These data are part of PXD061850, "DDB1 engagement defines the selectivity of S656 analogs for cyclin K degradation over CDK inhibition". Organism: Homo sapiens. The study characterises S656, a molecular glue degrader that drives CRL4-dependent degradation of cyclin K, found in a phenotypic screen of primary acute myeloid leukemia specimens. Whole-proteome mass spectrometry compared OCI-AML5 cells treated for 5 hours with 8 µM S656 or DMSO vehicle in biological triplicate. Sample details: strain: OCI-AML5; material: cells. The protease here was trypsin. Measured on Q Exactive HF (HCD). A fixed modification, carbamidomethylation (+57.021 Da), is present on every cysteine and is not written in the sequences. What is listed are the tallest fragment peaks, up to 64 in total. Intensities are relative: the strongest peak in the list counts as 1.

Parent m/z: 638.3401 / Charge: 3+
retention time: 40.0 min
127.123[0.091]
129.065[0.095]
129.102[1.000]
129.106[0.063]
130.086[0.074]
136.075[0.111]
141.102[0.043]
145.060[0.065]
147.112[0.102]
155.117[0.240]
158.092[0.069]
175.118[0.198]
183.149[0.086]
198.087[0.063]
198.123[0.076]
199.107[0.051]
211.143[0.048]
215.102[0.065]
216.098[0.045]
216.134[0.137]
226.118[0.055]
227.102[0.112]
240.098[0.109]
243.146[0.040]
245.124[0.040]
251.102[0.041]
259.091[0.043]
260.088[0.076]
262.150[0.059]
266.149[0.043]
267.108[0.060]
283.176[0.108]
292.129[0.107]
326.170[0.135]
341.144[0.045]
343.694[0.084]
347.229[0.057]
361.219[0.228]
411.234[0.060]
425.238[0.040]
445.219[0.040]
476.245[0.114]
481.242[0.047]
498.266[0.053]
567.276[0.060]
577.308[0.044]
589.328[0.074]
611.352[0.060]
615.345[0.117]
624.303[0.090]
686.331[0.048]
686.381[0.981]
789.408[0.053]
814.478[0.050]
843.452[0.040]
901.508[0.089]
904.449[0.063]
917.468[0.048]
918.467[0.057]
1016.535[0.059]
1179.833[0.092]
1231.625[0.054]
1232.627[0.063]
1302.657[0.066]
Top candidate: (+26)-KQQSIAGSADSKPIDVSR
Confidence: fairly confident, 90%
Other possibilities: nothing close
Monoisotopic mass: 1912.0014 Da
Precursor error: -1.5 ppm
Backbone bonds with an ion: 15 of 17
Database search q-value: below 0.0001
Protein match: Aminoacyl tRNA synthase complex-interacting multifunctional protein 1 (AIMP1, Q12904)
Species: Homo sapiens
Observed mass: 1911.998 Da
Stretches of unproven order: G7-A9
Labelled peaks: {"a1": 127.123, "AG internal": 129.065, "GS internal": 145.060, "b1": 155.117, "y1-17": 158.092, "y1": 175.118, "PI-28 internal": 183.149, "QS-18 internal": 198.087, "SK-18 internal": 198.123, "PI internal": 211.143, "DV internal": 215.102, "QS internal": 216.098, "SK internal": 216.134, "y2-17": 245.124, "y2": 262.150, "b2-17": 266.149, "b2": 283.176, "PID internal": 326.170, "y6(2+)": 343.694, "y3": 361.219, "b3": 411.234, "PIDV internal": 425.238, "y4": 476.245, "b4-17": 481.242, "b4": 498.266, "y5": 589.328, "b5": 611.352, "y6": 686.381, "y7": 814.478, "y8": 901.508, "y9": 1016.535, "y12": 1231.625, "y12 M+1": 1232.627, "y13": 1302.657}